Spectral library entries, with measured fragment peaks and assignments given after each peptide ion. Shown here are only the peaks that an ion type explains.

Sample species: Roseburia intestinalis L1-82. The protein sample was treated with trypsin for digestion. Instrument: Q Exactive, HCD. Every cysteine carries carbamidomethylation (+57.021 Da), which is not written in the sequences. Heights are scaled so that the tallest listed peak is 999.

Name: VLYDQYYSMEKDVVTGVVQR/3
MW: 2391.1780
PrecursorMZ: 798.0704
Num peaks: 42
173.128 95 int(VT-CO)
175.119 279 y1
183.113 48 int(VT-H2O)
185.165 999 a2
200.139 58 int(VQ-CO)
201.123 117 int(VT)
213.160 467 b2
228.134 75 int(VQ)
233.093 48 int(YS-H2O)
240.134 125 int(EK-H2O)
244.093 208 int(DQ)
249.159 373 int(LY-CO)
251.102 71 int(YS)
258.145 91 int(EK)
277.154 249 int(LY)
279.097 109 int(YD)
286.152 50 y2-NH3
292.129 67 int(QY)
303.178 84 y2
392.182 54 int(LYD)
402.246 173 y3
407.156 316 int(YDQ)
542.224 60 int(QYYS)
558.335 306 y5
570.220 85 int(YDQY)
659.383 532 y6
724.385 94 y13^2
758.451 464 y7
805.917 118 y14^2
806.416 131 y14^2 M+1
857.519 223 y8
887.445 156 y15^2
942.965 143 y16-NH3^2
951.477 71 y16^2
972.547 349 y9
1008.990 163 y17^2
1090.520 304 y18^2
1100.641 185 y10
1229.683 163 y11
1360.731 93 y12
1447.757 252 y13
1610.822 123 y14
Match confidence: 99%

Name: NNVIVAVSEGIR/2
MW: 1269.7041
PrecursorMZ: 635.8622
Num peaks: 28
102.055 60 imm(E)
143.118 47 int(VA-CO)
158.092 34 y1-NH3
171.113 38 int(VA)
175.119 138 y1
185.165 57 int(VI-CO)
186.124 56 int(NV-CO)
201.098 68 a2
212.066 250 b2-NH3
213.159 36 int(VI)
214.118 44 int(NV)
229.093 999 b2
300.167 62 a3
310.151 30 b3-H2O
311.134 117 b3-NH3
327.203 29 int(NVI)
328.161 662 b3
328.197 26 y3-NH3
345.224 115 y3
424.218 29 b4-NH3
441.245 63 b4
474.266 32 y4
561.299 121 y5
660.368 122 y6
731.403 350 y7
830.472 562 y8
943.556 561 y9
1042.626 115 y10
Match confidence: 99%

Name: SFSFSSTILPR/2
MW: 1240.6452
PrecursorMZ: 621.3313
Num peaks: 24
86.097 100 imm(L/I)
112.087 12 imm(R-NH3)
120.081 307 imm(F)
175.119 57 y1
187.144 24 int(TI-CO)
207.113 999 a2
215.139 13 int(TI)
217.097 23 b2-H2O
235.108 322 b2
255.145 65 y2-NH3
272.172 165 y2
304.129 158 b3-H2O
322.140 95 b3
368.229 22 y3-NH3
385.255 79 y3
451.197 15 b4-H2O
498.340 59 y4
599.387 73 y5
686.419 142 y6
755.441 16 y7-H2O
773.451 283 y7
920.520 128 y8
989.543 26 y9-H2O
1007.552 304 y9
Match confidence: 99%